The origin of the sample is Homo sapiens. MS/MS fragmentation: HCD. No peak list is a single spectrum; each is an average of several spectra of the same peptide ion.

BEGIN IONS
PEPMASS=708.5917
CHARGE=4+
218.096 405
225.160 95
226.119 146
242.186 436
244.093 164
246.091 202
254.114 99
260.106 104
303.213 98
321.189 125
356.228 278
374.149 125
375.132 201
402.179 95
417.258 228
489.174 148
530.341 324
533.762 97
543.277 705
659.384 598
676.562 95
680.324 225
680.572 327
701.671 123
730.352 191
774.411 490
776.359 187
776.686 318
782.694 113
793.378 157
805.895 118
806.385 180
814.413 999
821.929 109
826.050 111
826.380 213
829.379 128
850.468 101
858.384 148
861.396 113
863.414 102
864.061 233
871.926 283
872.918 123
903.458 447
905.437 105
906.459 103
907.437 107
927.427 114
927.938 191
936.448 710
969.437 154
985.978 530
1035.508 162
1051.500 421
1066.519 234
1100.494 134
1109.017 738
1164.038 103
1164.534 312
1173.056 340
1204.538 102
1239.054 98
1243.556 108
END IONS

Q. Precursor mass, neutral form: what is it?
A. 2830.338 Da, the result of (m/z minus 1.00728) times 4.

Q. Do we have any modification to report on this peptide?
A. The answer is no.

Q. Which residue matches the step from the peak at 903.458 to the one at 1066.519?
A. The two peaks differ by 163.061; this matches tyrosine (Y), residue mass 163.063.

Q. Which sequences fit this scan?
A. LKNMQDMVEDYRNKYEDEINKR
How sure: 99%

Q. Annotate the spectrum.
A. 303.213: y2; 417.258: y3; 530.341: y4; 659.384: y5; 774.411: y6; 903.458: y7; 1066.519: y8; 533.762: y8++; 814.413: y12++; 543.277: y12+++; 871.926: y13++; 936.448: y14++; 985.978: y15++; 1051.500: y16++; 1109.017: y17++; 1173.056: y18++; 826.050: y19+++; 864.061: y20+++; 680.324: y21++++; 242.186: b2; 356.228: b3; 730.352: b6; 861.396: b7; 1204.538: b10; 321.189: y5-H2O++; 805.895: y12-NH3++; 863.414: y13-NH3++; 927.938: y14-NH3++; 1100.494: y17-NH3++; 1164.038: y18-H2O++; 1164.534: y18-NH3++; 225.160: b2-NH3; 218.096: int(NM-CO); 244.093: int(QD); 246.091: int(NM); 260.106: int(MQ); 374.149: int(NMQ); 375.132: int(MQD); 489.174: int(NMQD); 680.572: y21++++ 13C; 806.385: y12-NH3++ 13C; 826.380: y19+++ 13C